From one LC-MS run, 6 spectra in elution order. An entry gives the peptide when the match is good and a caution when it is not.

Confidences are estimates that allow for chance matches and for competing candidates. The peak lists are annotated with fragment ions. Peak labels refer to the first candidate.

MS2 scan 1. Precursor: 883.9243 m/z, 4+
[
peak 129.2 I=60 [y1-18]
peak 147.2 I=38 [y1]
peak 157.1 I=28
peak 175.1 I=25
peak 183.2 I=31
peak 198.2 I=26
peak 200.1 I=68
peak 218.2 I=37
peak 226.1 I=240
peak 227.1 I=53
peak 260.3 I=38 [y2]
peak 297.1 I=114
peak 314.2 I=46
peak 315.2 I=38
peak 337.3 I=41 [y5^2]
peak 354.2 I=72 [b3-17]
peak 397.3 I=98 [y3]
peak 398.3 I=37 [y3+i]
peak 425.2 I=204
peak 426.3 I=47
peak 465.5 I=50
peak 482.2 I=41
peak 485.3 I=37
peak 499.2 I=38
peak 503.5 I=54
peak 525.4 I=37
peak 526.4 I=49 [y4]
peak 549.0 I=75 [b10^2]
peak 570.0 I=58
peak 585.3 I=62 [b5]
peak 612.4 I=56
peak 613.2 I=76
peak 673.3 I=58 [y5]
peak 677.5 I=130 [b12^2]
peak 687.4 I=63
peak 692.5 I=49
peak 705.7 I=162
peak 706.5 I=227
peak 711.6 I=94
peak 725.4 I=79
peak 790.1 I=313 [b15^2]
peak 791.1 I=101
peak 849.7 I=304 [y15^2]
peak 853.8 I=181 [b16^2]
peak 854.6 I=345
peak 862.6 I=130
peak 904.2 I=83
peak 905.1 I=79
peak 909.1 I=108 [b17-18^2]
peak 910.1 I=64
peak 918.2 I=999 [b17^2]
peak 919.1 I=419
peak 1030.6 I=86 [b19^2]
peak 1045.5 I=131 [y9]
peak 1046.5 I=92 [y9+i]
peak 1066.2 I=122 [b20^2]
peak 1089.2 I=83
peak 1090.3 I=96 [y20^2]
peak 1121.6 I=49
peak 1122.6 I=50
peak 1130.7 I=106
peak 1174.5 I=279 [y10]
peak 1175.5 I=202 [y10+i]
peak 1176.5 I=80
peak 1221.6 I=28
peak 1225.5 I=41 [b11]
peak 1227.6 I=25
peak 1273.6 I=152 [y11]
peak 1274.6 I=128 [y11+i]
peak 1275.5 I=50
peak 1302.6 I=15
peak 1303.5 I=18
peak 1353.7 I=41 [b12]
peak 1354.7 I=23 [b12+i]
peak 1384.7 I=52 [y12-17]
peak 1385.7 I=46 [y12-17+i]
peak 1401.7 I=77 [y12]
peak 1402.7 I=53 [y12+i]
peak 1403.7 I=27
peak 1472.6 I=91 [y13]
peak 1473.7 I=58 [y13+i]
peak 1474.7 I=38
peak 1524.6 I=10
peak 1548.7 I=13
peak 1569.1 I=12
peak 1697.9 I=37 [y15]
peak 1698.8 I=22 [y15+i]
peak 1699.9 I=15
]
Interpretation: LRTVDTDSHAEQGPAQQPQAQVEDADAFEHIK selected as M+1 (high, 85%)

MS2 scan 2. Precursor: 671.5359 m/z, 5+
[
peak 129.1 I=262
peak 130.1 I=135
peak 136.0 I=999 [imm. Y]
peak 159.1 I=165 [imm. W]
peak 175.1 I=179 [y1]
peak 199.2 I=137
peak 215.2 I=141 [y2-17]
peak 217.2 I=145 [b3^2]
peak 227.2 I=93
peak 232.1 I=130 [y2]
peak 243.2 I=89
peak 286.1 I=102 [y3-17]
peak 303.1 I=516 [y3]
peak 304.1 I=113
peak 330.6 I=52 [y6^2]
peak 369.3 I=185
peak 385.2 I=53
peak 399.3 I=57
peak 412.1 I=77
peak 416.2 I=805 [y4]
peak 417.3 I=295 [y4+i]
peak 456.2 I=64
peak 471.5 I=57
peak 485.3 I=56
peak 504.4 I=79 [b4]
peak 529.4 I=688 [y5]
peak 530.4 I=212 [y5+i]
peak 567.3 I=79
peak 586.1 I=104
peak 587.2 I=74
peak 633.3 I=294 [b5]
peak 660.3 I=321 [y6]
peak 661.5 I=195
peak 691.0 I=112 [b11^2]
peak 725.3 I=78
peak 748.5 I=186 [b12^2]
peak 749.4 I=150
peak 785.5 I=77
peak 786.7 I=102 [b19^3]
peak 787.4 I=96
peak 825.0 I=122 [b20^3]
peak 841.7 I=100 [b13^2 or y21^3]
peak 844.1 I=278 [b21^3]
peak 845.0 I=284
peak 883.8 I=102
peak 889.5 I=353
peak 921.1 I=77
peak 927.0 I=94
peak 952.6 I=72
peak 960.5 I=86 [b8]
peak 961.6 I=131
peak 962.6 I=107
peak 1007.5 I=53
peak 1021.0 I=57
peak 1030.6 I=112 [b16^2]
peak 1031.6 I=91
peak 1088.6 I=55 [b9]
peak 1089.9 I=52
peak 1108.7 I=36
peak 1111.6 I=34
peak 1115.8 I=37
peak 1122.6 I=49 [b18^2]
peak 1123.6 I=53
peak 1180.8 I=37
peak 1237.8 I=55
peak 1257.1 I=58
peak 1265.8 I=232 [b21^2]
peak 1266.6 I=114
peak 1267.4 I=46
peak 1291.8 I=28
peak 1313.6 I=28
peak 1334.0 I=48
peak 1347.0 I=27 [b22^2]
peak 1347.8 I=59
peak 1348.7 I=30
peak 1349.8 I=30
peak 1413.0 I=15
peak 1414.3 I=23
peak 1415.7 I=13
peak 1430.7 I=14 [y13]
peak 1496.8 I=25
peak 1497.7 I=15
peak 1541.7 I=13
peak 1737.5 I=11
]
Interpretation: YRLAEPTEKEYDWLQHLANDGYMLLAGR selected as M+1 (very high, 98%)

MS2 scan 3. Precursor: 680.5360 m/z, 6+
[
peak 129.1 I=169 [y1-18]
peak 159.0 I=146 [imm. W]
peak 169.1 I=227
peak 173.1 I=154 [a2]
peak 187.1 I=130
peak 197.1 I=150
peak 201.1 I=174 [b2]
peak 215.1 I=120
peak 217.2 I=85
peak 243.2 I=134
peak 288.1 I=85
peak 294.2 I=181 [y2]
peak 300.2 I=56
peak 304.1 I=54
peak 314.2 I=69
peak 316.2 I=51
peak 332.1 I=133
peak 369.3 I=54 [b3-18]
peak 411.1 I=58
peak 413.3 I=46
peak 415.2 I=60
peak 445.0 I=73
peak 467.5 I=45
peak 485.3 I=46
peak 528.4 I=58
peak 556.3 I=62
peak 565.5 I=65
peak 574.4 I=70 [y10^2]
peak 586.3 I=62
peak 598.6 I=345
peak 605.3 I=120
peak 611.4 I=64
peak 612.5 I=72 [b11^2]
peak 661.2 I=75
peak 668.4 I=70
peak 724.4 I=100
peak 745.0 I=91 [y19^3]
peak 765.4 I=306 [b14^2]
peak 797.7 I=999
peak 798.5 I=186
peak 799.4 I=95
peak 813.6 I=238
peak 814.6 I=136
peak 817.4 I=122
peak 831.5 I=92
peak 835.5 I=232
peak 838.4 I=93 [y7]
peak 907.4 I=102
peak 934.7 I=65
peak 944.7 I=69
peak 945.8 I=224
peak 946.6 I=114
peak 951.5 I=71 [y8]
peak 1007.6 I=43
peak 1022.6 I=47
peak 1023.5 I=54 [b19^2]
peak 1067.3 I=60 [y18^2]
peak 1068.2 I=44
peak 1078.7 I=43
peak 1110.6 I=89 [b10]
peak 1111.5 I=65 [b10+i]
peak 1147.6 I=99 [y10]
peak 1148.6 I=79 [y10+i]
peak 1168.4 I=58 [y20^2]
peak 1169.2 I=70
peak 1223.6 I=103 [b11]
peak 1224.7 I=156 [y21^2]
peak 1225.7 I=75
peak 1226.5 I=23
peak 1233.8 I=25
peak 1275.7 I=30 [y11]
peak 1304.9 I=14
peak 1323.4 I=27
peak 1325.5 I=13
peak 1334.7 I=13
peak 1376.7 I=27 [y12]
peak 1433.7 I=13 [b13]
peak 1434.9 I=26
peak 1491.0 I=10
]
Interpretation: VTWLAETTHALPIPVICVTYEHLITKPVLGKDEDFK selected as M+1 (high, 90%)

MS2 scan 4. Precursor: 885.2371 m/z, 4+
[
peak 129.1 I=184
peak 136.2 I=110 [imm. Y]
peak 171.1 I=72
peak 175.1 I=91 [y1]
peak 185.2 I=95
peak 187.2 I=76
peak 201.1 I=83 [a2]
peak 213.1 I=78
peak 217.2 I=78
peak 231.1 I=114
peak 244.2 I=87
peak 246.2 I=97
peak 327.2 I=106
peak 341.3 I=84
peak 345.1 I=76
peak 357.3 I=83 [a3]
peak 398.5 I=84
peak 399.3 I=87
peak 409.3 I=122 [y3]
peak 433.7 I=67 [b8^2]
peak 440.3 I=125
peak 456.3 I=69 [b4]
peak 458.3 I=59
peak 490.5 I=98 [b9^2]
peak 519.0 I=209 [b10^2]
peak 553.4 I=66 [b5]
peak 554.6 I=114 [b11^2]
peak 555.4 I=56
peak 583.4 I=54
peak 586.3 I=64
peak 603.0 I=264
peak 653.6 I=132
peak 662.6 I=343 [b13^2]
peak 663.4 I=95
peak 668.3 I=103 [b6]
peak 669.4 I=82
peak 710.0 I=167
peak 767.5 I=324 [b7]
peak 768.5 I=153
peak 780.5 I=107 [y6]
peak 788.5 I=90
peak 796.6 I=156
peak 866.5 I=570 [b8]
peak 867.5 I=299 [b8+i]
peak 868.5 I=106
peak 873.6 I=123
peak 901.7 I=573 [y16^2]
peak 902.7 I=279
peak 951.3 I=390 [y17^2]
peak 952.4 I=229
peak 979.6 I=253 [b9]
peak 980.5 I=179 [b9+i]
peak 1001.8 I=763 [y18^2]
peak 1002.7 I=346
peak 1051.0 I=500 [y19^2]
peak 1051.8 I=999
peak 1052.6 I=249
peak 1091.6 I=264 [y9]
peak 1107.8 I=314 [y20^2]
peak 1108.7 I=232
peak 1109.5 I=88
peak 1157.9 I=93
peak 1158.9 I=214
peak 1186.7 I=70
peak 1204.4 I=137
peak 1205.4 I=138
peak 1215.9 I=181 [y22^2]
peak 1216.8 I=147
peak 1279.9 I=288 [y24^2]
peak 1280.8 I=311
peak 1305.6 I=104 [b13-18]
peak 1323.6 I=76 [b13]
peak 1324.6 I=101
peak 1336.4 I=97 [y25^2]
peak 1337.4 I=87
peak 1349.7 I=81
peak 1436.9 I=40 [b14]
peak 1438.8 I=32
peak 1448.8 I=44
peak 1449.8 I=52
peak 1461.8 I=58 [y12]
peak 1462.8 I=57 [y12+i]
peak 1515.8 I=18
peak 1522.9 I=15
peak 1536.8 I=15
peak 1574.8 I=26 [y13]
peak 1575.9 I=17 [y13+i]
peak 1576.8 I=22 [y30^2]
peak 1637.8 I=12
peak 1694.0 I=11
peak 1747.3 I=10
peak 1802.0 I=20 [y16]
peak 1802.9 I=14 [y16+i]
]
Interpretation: DLRAPDVVIGADTIVTVGGLILEKPVDKQDAYR selected as M+1 (low, 40%) or DLRAPDVVIGADTIVTVGGLILEKPVDKQ[Deamidated]DAYR (very low, 10%)

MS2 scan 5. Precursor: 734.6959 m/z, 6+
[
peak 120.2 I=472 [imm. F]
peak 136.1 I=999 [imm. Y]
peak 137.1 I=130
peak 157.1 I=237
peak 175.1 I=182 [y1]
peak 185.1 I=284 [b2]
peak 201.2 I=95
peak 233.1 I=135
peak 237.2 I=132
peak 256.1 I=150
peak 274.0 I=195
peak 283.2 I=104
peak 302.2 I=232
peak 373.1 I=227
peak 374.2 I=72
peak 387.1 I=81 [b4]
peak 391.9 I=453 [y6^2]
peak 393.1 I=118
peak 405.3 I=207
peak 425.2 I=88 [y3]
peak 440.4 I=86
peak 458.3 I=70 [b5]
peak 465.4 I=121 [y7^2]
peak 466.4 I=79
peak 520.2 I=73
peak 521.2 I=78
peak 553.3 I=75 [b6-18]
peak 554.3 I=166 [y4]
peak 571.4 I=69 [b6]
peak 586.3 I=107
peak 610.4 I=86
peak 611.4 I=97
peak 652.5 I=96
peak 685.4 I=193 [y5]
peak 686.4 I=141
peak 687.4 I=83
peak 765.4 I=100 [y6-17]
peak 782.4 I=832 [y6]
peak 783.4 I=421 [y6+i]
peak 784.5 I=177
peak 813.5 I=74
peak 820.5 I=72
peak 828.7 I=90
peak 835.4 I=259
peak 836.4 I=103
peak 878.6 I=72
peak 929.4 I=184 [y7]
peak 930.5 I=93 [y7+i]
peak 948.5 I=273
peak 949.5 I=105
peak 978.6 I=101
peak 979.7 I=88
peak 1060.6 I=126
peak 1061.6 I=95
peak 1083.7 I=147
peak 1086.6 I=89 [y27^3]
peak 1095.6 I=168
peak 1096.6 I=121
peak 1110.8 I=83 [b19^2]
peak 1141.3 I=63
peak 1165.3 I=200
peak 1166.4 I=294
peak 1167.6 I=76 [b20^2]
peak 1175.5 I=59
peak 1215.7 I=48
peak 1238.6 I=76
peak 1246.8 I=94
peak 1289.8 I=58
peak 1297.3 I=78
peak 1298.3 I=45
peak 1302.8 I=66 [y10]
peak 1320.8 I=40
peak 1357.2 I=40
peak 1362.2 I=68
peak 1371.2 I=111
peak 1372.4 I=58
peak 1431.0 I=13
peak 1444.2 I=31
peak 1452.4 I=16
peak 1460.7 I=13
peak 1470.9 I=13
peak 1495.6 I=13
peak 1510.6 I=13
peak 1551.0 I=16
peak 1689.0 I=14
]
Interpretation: LATTALYFTYSALEEEMERNKDHPAFAPLYFPMELHR selected as M+1 (very high, 98%)

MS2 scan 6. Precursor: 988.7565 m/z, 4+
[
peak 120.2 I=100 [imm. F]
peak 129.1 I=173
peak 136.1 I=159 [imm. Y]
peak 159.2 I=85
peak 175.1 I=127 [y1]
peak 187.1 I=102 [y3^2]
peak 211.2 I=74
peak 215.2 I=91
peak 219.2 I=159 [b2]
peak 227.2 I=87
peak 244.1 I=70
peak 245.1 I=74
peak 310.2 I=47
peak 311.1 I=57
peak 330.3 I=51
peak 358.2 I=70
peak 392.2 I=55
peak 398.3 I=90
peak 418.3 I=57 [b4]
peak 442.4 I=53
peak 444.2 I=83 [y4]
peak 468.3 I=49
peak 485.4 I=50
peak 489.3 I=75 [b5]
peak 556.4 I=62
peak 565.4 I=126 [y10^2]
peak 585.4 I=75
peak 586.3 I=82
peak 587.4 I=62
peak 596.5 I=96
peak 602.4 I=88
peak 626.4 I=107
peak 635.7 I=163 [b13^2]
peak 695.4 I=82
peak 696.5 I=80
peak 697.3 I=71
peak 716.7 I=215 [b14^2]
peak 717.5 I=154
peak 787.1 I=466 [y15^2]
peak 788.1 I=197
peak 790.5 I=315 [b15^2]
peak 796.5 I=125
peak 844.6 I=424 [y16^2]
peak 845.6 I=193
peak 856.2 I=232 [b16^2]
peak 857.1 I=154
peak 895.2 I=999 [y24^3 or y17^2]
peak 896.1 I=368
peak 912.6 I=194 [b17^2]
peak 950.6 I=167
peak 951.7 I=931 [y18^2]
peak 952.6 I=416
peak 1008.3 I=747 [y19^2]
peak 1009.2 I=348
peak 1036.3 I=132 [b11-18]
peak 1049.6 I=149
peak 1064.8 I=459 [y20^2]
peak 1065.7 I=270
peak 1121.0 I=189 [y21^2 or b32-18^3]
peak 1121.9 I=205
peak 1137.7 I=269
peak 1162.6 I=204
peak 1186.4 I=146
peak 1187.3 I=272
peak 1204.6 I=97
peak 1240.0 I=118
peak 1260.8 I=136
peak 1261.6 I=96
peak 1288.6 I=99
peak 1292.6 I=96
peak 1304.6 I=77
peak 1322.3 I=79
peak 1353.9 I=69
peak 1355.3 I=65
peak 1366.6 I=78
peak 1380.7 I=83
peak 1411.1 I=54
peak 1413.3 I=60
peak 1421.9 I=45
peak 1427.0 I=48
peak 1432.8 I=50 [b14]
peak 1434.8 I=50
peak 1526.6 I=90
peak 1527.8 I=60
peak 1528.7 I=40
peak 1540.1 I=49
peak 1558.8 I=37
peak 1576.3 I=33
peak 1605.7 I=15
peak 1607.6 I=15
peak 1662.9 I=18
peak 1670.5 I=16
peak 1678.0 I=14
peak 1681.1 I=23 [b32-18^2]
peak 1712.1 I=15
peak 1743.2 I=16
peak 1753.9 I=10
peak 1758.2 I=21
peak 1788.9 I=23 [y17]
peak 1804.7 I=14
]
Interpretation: FAAQAAHQGTASQYFMLLLLTDGAVTDVEATREAVVR selected as M+1 (high, 85%)

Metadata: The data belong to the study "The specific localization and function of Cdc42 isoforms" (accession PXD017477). The analysed material came from Homo sapiens. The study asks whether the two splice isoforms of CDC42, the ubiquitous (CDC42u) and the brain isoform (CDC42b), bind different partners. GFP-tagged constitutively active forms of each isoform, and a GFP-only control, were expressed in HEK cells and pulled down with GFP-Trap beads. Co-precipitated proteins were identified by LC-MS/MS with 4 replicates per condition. Sample conditions: strain: HEK; material: cell lysate; extract: GFP-Trap immunoprecipitation, on-bead trypsin/LysC digest; time: 2 days after transfection. Digested with trypsin. Data were collected with HCD fragmentation on Orbitrap Fusion. Fragment masses are of low resolution, good to about 0.5 m/z.